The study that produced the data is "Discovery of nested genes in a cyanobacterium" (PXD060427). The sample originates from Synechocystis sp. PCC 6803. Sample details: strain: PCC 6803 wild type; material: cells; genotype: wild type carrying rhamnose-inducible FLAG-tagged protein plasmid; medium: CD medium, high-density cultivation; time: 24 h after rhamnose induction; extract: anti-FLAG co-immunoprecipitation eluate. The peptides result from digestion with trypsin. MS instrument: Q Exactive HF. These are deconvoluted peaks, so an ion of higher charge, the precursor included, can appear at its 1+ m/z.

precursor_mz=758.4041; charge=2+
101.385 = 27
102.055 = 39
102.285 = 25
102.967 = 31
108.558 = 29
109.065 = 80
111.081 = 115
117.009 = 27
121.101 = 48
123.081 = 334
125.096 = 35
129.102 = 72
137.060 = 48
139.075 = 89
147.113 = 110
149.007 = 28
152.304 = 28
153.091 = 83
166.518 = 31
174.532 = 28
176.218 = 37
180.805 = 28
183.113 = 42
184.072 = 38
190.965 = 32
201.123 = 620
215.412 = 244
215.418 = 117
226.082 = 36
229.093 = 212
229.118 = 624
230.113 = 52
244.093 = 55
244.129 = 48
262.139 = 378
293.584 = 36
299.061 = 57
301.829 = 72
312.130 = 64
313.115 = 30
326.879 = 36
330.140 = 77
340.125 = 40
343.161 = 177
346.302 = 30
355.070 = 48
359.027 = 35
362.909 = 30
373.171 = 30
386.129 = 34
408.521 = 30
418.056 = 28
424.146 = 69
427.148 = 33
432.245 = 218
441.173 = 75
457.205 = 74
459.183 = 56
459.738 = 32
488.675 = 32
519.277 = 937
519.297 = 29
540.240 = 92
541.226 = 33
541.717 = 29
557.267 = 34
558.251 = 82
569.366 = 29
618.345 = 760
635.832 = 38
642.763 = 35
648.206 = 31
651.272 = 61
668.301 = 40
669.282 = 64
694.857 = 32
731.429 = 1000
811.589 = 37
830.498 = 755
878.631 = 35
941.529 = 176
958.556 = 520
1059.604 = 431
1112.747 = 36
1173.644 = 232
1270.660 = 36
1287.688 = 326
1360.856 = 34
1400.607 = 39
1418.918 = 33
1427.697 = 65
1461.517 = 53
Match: VENNTQVIVSGIDK
Posterior probability: 0.99
Molecular formula: C64H110N18O24 | Bond coverage: 11 of 13 | Protein: Large ribosomal subunit protein uL6 (rplF, P73306) | Protein's organism: Synechocystis sp. | Measured neutral mass: 1514.794 Da
Matched peaks:
mz,ion
731.43,y7
519.28,y5
618.35,y6
830.50,y8
229.12,b2
201.12,a2
958.56,y9
1059.60,y10
262.14,y2
1287.69,y12
1173.64,y11
432.25,y4
229.09,internal NN
343.16,b3
941.53,y9-NH3
147.11,y1
540.24,b5-H2O
558.25,b5
330.14,internal NNT
457.21,b4
129.10,y1-H2O
669.28,b6-NH3
312.13,internal NNT-H2O
459.18,internal ENNT
244.09,internal EN
230.11,internal TQ
244.13,y2-H2O
668.30,b6-H2O
102.06,E immonium
635.83,y12-NH3++
1270.66,y12-NH3
226.08,internal EN-H2O
541.23,b5-NH3
373.17,internal SGID